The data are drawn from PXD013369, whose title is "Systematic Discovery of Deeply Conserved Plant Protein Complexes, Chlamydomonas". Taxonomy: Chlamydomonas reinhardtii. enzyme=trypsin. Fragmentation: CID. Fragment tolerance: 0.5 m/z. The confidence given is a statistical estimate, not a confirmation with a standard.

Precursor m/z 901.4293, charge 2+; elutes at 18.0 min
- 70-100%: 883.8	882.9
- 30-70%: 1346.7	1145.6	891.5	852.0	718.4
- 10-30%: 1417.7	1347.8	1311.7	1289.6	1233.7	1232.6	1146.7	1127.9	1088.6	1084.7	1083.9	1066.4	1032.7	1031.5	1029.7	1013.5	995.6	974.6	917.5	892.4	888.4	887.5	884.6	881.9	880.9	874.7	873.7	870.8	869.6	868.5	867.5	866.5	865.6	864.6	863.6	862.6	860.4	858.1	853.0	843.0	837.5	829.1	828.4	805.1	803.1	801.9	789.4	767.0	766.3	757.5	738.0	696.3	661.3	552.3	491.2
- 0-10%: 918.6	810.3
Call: AGAAGGAGGSGGGGGAAGGLGTSAR
Match confidence: confident
Mods: none
Formula: C69H116N28O29
Theoretical neutral mass: 1800.8463 Da
Error: -1.2 ppm
From protein: UTP23 sensor motif region domain-containing protein (CHLRE_11g480800v5, A0A2K3D8Q4)
Organism: Chlamydomonas reinhardtii
Order taken from the database: A1-G2, A4-G5, G19-L20, G21-R25
Explained peaks:
y5: 491.2
y7: 661.3
y8: 718.4
y9: 789.4
y10: 860.4
y11: 917.5
y12: 974.6
y13: 1031.5
y14: 1088.6
y15: 1145.6
y16: 1232.6
y17: 1289.6
y18: 1346.7
y19: 1417.7
y20(2+): 738.0
y22(2+): 801.9
y23(2+): 837.5
b13: 828.4
b16: 1013.5
b20: 1311.7
b9-18: 552.3
b11-18: 696.3
b13-18: 810.3
b17-18: 1066.4
y15 isotope: 1146.7
y16 isotope: 1233.7
y18 isotope: 1347.8